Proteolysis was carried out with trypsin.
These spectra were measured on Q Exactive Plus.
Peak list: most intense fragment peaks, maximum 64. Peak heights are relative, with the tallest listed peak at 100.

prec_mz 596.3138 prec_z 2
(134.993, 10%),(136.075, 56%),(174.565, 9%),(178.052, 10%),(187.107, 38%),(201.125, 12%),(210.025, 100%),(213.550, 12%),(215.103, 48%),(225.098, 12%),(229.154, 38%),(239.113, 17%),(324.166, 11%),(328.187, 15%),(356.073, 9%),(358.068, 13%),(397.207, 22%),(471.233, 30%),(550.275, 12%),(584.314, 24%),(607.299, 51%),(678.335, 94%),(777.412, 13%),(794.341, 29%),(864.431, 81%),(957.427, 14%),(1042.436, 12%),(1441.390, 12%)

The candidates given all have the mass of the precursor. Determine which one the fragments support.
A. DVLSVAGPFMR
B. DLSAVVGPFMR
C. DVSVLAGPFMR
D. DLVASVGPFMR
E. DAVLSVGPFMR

DVLSVAGPFMR, labeled A. Series b and y, matched ions: 7 for A, 2 for B, 4 for C, 5 for D and 3 for E.

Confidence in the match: high
Labelled peaks: a2 at 187.11 | b2 at 215.10 | b3 at 328.19 | b4-H2O at 397.21 | y4 at 550.28 | y5 at 607.30 | y6 at 678.34 | y7 at 777.41 | y8 at 864.43